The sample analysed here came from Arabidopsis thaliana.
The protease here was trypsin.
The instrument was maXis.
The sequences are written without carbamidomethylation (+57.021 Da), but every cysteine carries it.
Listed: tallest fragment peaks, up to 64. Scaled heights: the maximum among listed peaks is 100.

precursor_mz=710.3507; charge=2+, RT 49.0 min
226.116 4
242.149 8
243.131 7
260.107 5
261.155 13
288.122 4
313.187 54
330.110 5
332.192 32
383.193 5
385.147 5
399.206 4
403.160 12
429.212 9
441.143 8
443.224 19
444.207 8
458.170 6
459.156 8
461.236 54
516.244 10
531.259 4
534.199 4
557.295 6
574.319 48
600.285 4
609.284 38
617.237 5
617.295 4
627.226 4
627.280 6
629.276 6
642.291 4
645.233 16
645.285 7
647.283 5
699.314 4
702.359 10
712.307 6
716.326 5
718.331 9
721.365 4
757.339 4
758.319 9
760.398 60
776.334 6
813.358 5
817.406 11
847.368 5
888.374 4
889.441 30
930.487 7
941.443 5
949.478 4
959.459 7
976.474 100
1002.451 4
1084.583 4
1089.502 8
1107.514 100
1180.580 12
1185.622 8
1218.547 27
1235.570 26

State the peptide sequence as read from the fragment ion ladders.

Precursor (2+) at m/z 710.3507: neutral mass 1418.687 Da.

y ladder, starting at 19.018 for water plus a proton, read from the C-terminus:
y2 261.155: +242.137 = a gap consistent with E + L/I, or K + N
y3 332.192: +71.037 = A
y4 461.236: +129.044 = E
y5 574.319: +113.083 = L/I
y6 760.398: +186.079 = W
y7 889.441: +129.043 = E
y8 976.474: +87.033 = S
y9 1107.514: +131.040 = M
y10 1235.570: +128.056 = Q
From the final y ion to the full peptide (MH+): 184.12 = a gap consistent with A + L/I

For the b series, read from the N-terminus and start from a proton (1.007):
b? 313.187: +312.180 = an unread stretch
b? 531.259: +218.072 = a gap consistent with A + M(+15.99), or M + S
b? 959.459: +428.200 = an unread stretch

Partial sequence: [184.12]QMSEWLEA[242.137]. Any L could be I.

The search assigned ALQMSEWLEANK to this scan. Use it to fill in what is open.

AL weighs 184.121, for the gap of 184.12.
NK weighs 242.138, for the gap of 242.137.
The peptide's calculated mass is 1418.686 Da.

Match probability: 99%
Labelled peaks:
976.474  y8
1107.514  y9
760.398  y6
313.187  b3
461.236  y4
574.319  y5
609.284  y10-H2O++
332.192  y3
889.441  y7
1218.547  y10-NH3
1235.570  y10
443.224  y4-H2O
261.155  y2
403.160  int SEW
516.244  int SEWL
429.212  int EWL
1089.502  y9-H2O
242.149  int LQ
444.207  y4-NH3
959.459  b8
557.295  y5-NH3
260.107  int QM
385.147  int SEW-H2O
534.199  int MSEW
642.291  b6-H2O
531.259  b5